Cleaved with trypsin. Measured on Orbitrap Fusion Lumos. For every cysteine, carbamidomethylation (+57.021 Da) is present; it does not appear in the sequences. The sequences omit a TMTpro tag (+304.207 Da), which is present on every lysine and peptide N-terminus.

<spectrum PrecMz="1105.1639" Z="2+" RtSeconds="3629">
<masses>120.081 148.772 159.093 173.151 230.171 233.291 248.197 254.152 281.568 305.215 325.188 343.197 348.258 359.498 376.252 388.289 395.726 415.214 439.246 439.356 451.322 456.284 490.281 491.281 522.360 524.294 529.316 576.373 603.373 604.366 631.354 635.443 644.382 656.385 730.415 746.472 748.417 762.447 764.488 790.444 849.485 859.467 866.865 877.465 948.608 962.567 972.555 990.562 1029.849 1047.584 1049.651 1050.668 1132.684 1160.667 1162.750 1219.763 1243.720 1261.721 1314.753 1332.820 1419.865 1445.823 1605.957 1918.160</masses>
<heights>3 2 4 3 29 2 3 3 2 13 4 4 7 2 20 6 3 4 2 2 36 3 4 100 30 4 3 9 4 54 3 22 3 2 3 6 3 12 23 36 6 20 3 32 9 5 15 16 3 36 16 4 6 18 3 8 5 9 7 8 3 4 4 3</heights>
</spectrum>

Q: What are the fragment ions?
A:
451.32,y1
522.36,y2
635.44,y3
764.49,y4
948.61,y6
1049.65,y7
1162.75,y8
1219.76,y9
1419.87,y11
1605.96,y12
376.25,b1
491.28,b2
604.37,b3
790.44,b4
990.56,b6
1047.58,b7
1160.67,b8
1261.72,b9
1445.82,b11
746.47,y4-H2O
859.47,b5-H2O
972.56,b6-H2O
1314.75,b10-H2O
348.26,a1
576.37,a3
762.45,a4
962.57,a6
343.20,internal-GITA
159.09,imm W
305.22,intact tag

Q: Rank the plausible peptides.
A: ADIWSLGITAIELAK
How sure: high, 99%
Other candidates: none close